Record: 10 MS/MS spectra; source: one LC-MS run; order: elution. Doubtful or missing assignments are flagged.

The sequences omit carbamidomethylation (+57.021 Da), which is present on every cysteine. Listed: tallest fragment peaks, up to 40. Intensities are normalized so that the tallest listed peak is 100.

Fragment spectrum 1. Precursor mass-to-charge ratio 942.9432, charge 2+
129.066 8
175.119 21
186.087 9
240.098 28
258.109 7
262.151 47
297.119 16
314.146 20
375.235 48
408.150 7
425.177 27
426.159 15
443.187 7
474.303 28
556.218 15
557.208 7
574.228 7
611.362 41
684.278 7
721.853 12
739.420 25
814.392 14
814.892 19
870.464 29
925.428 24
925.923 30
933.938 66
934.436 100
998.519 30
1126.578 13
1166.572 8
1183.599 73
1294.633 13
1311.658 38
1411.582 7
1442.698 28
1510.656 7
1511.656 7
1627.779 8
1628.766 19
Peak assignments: 175.119 [y1] | 262.151 [y2] | 375.235 [y3] | 474.303 [y4] | 611.362 [y5] | 739.420 [y6] | 870.464 [y7] | 998.519 [y8] | 1126.578 [y9] | 1183.599 [y10] | 1311.658 [y11] | 1442.698 [y12] | 721.853 [y12++] | 1627.779 [y14] | 814.392 [y14++] | 258.109 [b2] | 443.187 [b4] | 574.228 [b5] | 1411.582 [b12] | 1510.656 [b13] | 1166.572 [y10-NH3] | 1294.633 [y11-NH3] | 240.098 [b2-H2O] | 297.119 [b3-H2O] | 425.177 [b4-H2O] | 426.159 [b4-NH3] | 556.218 [b5-H2O] | 557.208 [b5-NH3] | 684.278 [b6-H2O] | 933.938 [parent-H2O++] | 934.436 [parent-NH3++] | 186.087 [internal GQ] | 314.146 [internal QGQ] | 814.892 [y14++ isotope] | 1511.656 [b13 isotope]
Assignment: QQ[Deamidated]GQMQGQQMQHVISR - tentative, 55% or Q[Deamidated]QGQMQGQQMQHVISR - doubtful, 30% or QQGQ[Deamidated]MQGQQMQHVISR - doubtful, 10%
These differ only in where the modification sits.

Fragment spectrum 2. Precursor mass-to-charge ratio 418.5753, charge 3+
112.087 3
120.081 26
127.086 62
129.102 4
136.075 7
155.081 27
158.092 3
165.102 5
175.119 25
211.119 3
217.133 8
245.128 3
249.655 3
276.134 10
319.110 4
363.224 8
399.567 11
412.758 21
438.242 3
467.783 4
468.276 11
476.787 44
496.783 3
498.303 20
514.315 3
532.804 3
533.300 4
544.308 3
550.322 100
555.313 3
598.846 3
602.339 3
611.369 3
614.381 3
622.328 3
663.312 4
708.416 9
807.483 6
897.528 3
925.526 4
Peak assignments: 175.119 [y1] | 498.303 [y4] | 249.655 [y4++] | 363.224 [y6++] | 412.758 [y7++] | 476.787 [y8++] | 550.322 [y9++] | 598.846 [y10++] | 399.567 [y10+++] | 155.081 [b2] | 158.092 [y1-NH3] | 708.416 [y6-NH3] | 807.483 [y7-NH3] | 468.276 [y8-NH3++] | 127.086 [a2] | 217.133 [internal PF-CO] | 245.128 [internal PF] | 276.134 [internal FQ] | 112.087 [immonium R-NH3] | 120.081 [immonium F]
Assignment: GPFQVARP[Oxidation]PIR - doubtful, 25% or GPFQVARP[Oxidation]PLR - doubtful, 25% or GPFQVARPP[Oxidation]IR - doubtful, 25%

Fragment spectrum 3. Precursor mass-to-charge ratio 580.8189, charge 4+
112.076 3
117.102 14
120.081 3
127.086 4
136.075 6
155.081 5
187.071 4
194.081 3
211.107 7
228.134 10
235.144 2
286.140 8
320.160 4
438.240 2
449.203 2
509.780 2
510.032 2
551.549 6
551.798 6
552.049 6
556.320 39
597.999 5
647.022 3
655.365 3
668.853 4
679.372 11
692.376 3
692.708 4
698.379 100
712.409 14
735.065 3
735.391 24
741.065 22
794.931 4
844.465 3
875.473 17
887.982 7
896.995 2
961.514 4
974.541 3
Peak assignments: 668.853 [y11++] | 597.999 [y15+++] | 647.022 [y16+++] | 679.372 [y17+++] | 509.780 [y17++++] | 698.379 [y18+++] | 741.065 [y19+++] | 228.134 [b2] | 794.931 [y13-NH3++] | 844.465 [y14-NH3++] | 887.982 [y15-NH3++] | 961.514 [y16-NH3++] | 211.107 [b2-NH3] | 127.086 [internal GP-CO] | 155.081 [internal GP] | 120.081 [immonium F] | 510.032 [y17++++ isotope]
Assignment: VQGPFSVIRPPLRSQRPQEE - leaning, 70%

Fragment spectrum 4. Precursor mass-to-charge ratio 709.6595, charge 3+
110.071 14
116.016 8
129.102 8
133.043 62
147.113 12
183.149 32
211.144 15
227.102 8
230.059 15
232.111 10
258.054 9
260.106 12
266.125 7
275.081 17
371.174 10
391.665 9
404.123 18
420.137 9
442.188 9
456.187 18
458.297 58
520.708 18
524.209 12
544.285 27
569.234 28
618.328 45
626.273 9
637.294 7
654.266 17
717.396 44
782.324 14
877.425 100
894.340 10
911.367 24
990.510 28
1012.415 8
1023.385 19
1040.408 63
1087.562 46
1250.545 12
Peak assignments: 147.113 [y1] | 458.297 [y4] | 618.328 [y5] | 717.396 [y6] | 877.425 [y7] | 990.510 [y8] | 1087.562 [y9] | 544.285 [y9++] | 275.081 [b2] | 404.123 [b3] | 654.266 [b5] | 782.324 [b6] | 391.665 [b6++] | 911.367 [b7] | 456.187 [b7++] | 1040.408 [b8] | 520.708 [b8++] | 569.234 [b9++] | 1250.545 [b10] | 129.102 [y1-H2O] | 258.054 [b2-NH3] | 894.340 [b7-NH3] | 1023.385 [b8-NH3] | 133.043 [a1] | 626.273 [a5] | 1012.415 [a8] | 183.149 [internal PL-CO] | 211.144 [internal PL] | 227.102 [internal EP] | 232.111 [internal CV-CO] | 260.106 [internal CV] | 266.125 [internal HQ] | 371.174 [internal PLC] | 420.137 [internal CVC] | 524.209 [internal HQEE] | 110.071 [immonium H]
Assignment: CNELHQEEPLCVCPTLK - confident, 99%

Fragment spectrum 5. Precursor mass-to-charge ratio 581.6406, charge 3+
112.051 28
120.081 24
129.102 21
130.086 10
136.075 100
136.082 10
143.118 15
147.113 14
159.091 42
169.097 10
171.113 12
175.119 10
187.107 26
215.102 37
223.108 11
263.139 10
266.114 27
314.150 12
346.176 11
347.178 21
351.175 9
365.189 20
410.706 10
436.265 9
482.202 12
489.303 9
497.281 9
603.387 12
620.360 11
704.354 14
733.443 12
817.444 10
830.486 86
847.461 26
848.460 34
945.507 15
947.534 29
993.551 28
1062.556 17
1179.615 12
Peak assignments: 147.113 [y1] | 620.360 [y5] | 733.443 [y6] | 830.486 [y7] | 993.551 [y8] | 497.281 [y8++] | 1179.615 [y9] | 171.113 [b2] | 129.102 [y1-H2O] | 130.086 [y1-NH3] | 143.118 [a2] | 136.075 [immonium Y] | 159.091 [immonium W]
Assignment: LGYSAAWYPIRPGYK picked at isotope +1 - confident, 99%

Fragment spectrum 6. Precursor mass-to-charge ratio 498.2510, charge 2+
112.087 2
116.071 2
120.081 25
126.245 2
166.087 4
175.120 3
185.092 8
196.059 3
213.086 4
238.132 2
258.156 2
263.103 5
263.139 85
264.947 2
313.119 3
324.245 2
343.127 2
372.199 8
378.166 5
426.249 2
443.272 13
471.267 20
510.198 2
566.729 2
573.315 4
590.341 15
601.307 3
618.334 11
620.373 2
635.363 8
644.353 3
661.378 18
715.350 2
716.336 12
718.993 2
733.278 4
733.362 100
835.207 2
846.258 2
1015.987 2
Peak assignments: 166.087 [y1] | 263.139 [y2] | 378.166 [y3] | 258.156 [b2] | 372.199 [b3] | 471.267 [b4] | 618.334 [b5] | 733.362 [b6] | 601.307 [b5-NH3] | 715.350 [b6-H2O] | 716.336 [b6-NH3] | 443.272 [a4] | 590.341 [a5] | 185.092 [internal DP-CO] | 213.086 [internal DP] | 263.103 [internal FD] | 112.087 [immonium R-NH3] | 120.081 [immonium F]
Assignment: RTNVFDPF - confident, 99%

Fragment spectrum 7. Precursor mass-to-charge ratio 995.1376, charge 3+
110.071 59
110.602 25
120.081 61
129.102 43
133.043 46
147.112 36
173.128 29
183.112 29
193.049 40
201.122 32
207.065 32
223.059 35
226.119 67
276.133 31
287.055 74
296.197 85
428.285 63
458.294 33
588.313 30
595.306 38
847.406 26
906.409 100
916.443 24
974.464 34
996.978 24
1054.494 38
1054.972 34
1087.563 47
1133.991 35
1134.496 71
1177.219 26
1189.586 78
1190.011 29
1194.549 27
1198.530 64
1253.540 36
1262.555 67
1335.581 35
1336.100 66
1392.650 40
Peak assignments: 147.112 [y1] | 428.285 [y4] | 588.313 [y5] | 847.406 [y7] | 916.443 [y15++] | 1133.991 [y18++] | 1335.581 [y21++] | 201.122 [b2] | 1198.530 [b19++] | 129.102 [y1-H2O] | 1253.540 [y20-NH3++] | 183.112 [b2-H2O] | 296.197 [b3-H2O] | 1190.011 [b19-NH3++] | 173.128 [a2] | 120.081 [immonium F] | 133.043 [immonium C(cam)] | 1134.496 [y18++ isotope]
Assignment: VTLFQQCCN[Deamidated]ELRQEDTICVCPALK - leaning, 75% or VTLFQQCCNELRQ[Deamidated]EDTICVCPALK - doubtful, 5% or VTLFQQCCNELRQEDTICVCPALK picked at isotope +1 - doubtful, 5%

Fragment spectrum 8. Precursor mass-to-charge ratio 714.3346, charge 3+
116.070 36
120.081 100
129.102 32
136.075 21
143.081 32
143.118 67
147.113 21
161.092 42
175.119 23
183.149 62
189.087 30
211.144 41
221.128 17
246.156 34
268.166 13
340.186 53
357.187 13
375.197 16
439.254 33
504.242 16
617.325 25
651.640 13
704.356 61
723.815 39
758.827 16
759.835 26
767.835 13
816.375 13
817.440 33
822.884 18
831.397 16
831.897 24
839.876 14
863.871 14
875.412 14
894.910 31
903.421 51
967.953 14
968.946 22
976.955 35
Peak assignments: nothing assigned
Assignment: unassigned

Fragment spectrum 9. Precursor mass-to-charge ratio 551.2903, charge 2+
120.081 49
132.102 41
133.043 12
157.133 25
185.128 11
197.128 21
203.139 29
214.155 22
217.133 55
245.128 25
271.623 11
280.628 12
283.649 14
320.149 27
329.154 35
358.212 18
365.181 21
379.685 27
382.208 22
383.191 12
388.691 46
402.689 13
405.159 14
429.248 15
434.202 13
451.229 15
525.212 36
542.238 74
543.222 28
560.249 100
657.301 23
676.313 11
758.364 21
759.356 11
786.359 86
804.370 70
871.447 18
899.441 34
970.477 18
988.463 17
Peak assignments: nothing assigned
Assignment: not identified

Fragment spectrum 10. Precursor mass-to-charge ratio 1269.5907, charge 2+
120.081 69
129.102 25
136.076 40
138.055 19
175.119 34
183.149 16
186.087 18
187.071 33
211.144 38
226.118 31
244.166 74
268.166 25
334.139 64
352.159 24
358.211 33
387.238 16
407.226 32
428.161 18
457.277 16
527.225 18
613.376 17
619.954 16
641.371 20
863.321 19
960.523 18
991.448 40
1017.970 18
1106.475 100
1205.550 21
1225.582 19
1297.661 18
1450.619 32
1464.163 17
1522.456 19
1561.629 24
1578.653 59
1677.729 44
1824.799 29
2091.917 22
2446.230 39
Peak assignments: 244.166 [y2] | 407.226 [y3] | 991.448 [y8] | 1106.475 [y9] | 1205.550 [y10] | 1578.653 [y13] | 1677.729 [y14] | 1824.799 [y15] | 1017.970 [y17++] | 2091.917 [y18] | 187.071 [b2] | 334.139 [b3] | 960.523 [b9] | 129.102 [y1-H2O] | 1561.629 [y13-NH3] | 183.149 [internal PL-CO] | 211.144 [internal PL] | 268.166 [internal LGP] | 358.211 [internal PLF] | 457.277 [internal PLFV] | 120.081 [immonium F] | 136.076 [immonium Y]
Assignment: GEFLGPLFVEDEVN[Deamidated]GNSYYYPK - confident, 99%

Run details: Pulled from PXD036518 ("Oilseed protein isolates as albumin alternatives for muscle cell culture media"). The study tests bulk oilseed protein isolates from rapeseed, cottonseed and soybean as cheap replacements for recombinant albumin in serum-free media for bovine muscle stem cells. The isolates were characterized by shotgun proteomics to relate their protein composition to their function in culture. Sample details: organism: Brassica napus; material: rapeseed protein isolate; extract: alkaline extraction, acid precipitation, soluble at pH 7.2, ultrafiltration 3 kDa. The proteins had been digested by trypsin. Fragmentation by HCD; spectra measured on Orbitrap Exploris 480.